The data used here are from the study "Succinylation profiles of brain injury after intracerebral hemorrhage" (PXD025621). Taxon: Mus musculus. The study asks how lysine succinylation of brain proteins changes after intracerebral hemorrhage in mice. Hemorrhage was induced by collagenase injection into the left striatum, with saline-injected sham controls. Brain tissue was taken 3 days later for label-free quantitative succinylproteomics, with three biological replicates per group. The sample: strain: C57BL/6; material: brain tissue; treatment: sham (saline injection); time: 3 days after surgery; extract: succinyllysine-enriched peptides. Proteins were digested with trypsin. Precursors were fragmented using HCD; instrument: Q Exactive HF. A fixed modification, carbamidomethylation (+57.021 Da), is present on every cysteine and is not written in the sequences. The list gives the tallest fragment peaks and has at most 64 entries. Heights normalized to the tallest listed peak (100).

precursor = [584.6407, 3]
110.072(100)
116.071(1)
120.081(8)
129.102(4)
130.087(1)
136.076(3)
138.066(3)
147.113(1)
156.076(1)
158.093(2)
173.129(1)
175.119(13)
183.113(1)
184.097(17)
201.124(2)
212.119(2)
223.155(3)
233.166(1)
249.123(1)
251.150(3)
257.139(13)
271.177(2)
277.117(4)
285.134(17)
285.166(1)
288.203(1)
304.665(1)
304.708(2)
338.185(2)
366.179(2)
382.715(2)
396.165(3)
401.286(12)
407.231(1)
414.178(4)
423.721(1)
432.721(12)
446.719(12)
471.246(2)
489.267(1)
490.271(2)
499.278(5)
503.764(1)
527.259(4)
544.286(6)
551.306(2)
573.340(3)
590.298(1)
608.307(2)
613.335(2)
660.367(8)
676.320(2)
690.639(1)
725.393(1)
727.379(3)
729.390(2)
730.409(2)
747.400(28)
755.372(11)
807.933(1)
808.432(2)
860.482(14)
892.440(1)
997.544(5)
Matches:
1) HFELK[Succinyl]HLSSGDLLR (near certain, 99%)
Mods: succinylation on K5
Chemical formula: C78H122N22O24
Share of listed intensity explained: 81%
Bond coverage: 12 of 13
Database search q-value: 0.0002
Measured neutral mass: 1750.900 Da
Order not fixed by the main ion series: G10-D11
Peak annotations: 175.119 (y1 +R) | 288.203 (y2 +L) | 401.286 (y3 +L) | 573.340 (y5 +GD) | 660.367 (y6 +S) | 747.400 (y7 +S) | 860.482 (y8 +L) | 997.544 (y9 +H) | 499.278 (y9++) | 613.335 (y10++ +K[Succinyl]) | 807.933 (y13++ +FEL) | 285.134 (b2 +HF) | 414.178 (b3 +E) | 527.259 (b4 +L) | 755.372 (b5 +K[Succinyl]) | 892.440 (b6 +H) | 446.719 (b6++) | 590.298 (b9++ +LSS) | 676.320 (b11++ +GD) | 158.093 (y1-NH3) | 271.177 (y2-NH3) | 729.390 (y7-H2O) | 490.271 (y9-H2O++) | 725.393 (y12-H2O++) | 396.165 (b3-H2O) | 257.139 (a2) | 727.379 (a5) | 173.129 (int. LS-CO) | 183.113 (int. LS-H2O) | 201.124 (int. LS) | 223.155 (int. HL-CO) | 249.123 (int. FE-CO) | 251.150 (int. HL) | 277.117 (int. FE) | 338.185 (int. HLS) | 366.179 (int. K[Succinyl]H) | 471.246 (int. ELK[Succinyl]) | 608.307 (int. ELK[Succinyl]H) | 110.072 (H immonium) | 120.081 (F immonium)